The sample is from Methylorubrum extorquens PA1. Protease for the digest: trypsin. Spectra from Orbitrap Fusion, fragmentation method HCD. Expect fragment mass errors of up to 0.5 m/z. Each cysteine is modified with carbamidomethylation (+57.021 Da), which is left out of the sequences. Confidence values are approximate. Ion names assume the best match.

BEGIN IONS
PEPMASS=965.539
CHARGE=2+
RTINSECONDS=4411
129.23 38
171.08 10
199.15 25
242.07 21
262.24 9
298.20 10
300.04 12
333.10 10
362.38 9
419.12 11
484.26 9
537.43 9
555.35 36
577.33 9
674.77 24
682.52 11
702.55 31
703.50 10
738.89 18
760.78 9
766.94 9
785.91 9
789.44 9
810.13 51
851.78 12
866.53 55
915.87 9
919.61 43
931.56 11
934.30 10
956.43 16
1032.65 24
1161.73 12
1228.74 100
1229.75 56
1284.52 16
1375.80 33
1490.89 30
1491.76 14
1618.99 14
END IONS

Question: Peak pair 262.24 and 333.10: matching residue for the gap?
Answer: Delta = 70.86; match: alanine (A) (residue mass 71.04).

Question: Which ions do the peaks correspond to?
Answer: y2 +SR = 262.24; y3 +A = 333.10; y9 = 919.61; y10 +L = 1032.65; y12 +PV = 1228.74; y13 +F = 1375.80; y14 +D = 1490.89; y15 +K = 1618.99; y15(2+) = 810.13; y16(2+) +L = 866.53; b2 +VV = 199.15; b5 +LKD = 555.35; b6 +F = 702.55; b5-H2O = 537.43; precursor-H2O(2+) = 956.43; b6 M+1 = 703.50; y12 M+1 = 1229.75; y14 M+1 = 1491.76

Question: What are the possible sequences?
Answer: VVLKDFPVLGAESLEASR
ID confidence: 0.99

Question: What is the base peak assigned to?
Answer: The ion at m/z 1228.74 is y12, corresponding to the last 12 residues (PVLGAESLEASR), charge 1+.

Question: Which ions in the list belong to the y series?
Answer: y2, y3, y9, y10, y12, y13, y14, y15 and y16.

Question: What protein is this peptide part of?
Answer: Putative periplasmic oxidoreductase thioredoxin domain (TK0001_1895, A0A2N9AMB3), residues 139 to 156; the same sequence is also encoded elsewhere (other genes: 1).